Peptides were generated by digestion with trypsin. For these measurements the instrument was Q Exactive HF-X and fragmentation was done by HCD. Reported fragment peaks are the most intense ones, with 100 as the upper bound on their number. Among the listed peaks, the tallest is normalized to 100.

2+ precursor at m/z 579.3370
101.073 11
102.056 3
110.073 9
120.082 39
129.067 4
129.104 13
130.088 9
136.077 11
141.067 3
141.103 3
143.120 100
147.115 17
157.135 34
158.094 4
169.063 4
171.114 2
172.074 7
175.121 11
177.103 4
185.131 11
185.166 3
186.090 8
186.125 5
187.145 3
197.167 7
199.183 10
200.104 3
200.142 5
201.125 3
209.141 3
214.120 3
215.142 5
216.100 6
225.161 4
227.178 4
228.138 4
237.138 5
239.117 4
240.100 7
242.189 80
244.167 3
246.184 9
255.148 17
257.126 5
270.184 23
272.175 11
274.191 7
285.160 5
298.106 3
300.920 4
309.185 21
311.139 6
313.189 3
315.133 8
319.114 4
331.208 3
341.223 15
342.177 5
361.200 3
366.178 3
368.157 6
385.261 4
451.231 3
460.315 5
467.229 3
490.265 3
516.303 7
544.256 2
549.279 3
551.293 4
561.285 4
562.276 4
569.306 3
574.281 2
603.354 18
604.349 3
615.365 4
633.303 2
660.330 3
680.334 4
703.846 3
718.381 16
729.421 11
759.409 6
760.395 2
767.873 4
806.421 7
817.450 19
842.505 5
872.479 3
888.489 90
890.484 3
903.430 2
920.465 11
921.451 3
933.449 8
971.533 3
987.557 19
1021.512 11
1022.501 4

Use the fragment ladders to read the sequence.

The neutral mass is 1156.659 Da for the 2+ precursor at m/z 579.3370.

y ladder, read from the C-terminal end, beginning with water plus a proton (19.018):
y1 175.121: +156.103 = R
y2 274.191: +99.070 = V
y4 490.265: +216.074 = a mass that would fit C + L/I, or D + T, or E + S
y5 603.354: +113.089 = L/I
y6 718.381: +115.027 = D
y7 817.450: +99.069 = V
y8 888.489: +71.039 = A
y9 987.557: +99.068 = V
Difference between MH+ and the last y ion: 170.11 = a mass that would fit A + V, or G + L/I

b ladder from the N-terminus, baseline proton = 1.007:
b? 171.114: +170.107 = a mass that would fit A + V, or G + L/I
b? 270.184: +99.070 = V
b? 341.223: +71.039 = A

Putting the steps together: [gap 170.107]VAVDL[gap 216.074]VR. This is not a full sequence. Mass does not tell L from I, so L stands for either.

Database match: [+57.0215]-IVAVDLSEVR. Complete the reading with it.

[+57.0215]-I accounts for the 170.107 gap (calc. 170.106).
SE accounts for the 216.074 gap (calc. 216.075).
Whole peptide: calculated 1156.645 Da, measured 1156.659.

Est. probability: 85%
Peak assignments:
102.056  immonium E
143.120  a(1)
158.094  y(1)-NH3
171.114  b(1)
175.121  y(1)
201.125  LS internal
242.189  a(2)
270.184  b(2)
274.191  y(2)
341.223  b(3)
490.265  y(4)
603.354  y(5)
718.381  y(6)
817.450  y(7)
888.489  y(8)
987.557  y(9)